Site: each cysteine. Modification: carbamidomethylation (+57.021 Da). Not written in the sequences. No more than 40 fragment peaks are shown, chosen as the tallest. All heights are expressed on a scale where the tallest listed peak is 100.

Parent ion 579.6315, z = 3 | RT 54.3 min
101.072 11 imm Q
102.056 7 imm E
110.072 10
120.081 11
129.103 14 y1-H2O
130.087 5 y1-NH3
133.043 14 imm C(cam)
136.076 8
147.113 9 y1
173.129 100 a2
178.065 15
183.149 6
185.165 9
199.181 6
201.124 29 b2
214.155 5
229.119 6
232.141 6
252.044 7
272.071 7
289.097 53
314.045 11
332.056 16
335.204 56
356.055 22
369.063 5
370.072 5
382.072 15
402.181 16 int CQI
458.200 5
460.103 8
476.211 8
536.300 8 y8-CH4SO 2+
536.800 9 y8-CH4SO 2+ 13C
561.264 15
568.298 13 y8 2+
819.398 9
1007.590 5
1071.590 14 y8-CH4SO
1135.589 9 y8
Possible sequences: {"TVCQIPLM(ox)K(gg)EM(ox)LK": "very likely, 90%"}
Modifications: oxidation on M8, a diglycine remnant of ubiquitin on K9 and oxidation on M11; Error: +3.2 ppm; Bond coverage: 3 of 12; Taxon: Homo sapiens; Measured neutral mass: 1735.873 Da

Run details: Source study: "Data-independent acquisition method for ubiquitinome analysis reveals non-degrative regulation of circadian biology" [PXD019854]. The sample under study is from Homo sapiens. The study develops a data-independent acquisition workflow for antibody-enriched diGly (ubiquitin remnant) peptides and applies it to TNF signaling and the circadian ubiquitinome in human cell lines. Lysis in SDC buffer, reduction/alkylation, trypsin/LysC digestion; basic reversed-phase fractionation into 96 fractions concatenated into pools; K-ε-GG antibody diGly enrichment; nanoLC (50 cm C18) on Q Exactive HF-X, DDA Top12 HCD for library. The sample: strain: U2OS; material: cells; treatment: MG132 (proteasome inhibitor); dose: 10 µM; time: 4 h; medium: DMEM with 10% fetal bovine serum; extract: diGly (K-ε-GG) antibody enrichment; fraction: pool P1. Digestion of the proteins employed trypsin. Fragmented by HCD.